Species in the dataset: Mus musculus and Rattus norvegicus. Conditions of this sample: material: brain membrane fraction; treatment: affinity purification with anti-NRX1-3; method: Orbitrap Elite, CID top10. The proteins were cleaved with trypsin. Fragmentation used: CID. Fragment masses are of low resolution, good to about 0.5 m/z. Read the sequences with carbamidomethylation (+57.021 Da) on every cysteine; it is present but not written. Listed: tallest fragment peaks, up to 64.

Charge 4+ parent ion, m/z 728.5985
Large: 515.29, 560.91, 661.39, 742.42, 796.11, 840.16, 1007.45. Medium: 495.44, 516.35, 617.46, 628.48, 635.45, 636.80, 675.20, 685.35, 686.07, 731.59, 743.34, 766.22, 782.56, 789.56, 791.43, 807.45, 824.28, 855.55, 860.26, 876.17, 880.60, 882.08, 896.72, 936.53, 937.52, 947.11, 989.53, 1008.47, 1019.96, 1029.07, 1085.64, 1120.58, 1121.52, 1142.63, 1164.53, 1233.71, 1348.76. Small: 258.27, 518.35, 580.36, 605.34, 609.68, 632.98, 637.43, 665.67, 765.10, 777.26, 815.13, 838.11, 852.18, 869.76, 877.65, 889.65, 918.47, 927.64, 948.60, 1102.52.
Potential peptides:
- TPFTASGESEILDLEGDMYLGGLPENR, confident
Modified residues: none
Chemical formula: C126H195N31O46S
Calculated monoisotopic mass: 2910.3593 Da
Precursor mass error: +1.9 ppm
Backbone bonds with an ion: 16 of 26
Residues the ladder does not order: T1-A5, G7-E8, S9-E10, M18-Y19, P24-R27
Assigned peaks: y4 (515.29) | y4++ (258.27) | y5 (628.48) | y6 (685.35) | y7 (742.42) | y8 (855.55) | y11++ (632.98) | y12++ (661.39) | y14++ (782.56) | y15++ (840.16) | y16++ (896.72) | b5 (518.35) | b6 (605.34) | b8 (791.43) | b10 (1007.45) | b11 (1120.58) | b11++ (560.91) | b12 (1233.71) | b12++ (617.46) | b13 (1348.76) | b13++ (675.20) | b14++ (731.59) | b15++ (796.11) | b17++ (882.08) | b19++ (1029.07) | b20++ (1085.64) | b22++ (1142.63) | b10-H2O (989.53) | b11-H2O (1102.52) | b19-H2O++ (1019.96) | y4 iso1 (516.35) | y7 iso1 (743.34) | b11 iso1 (1121.52)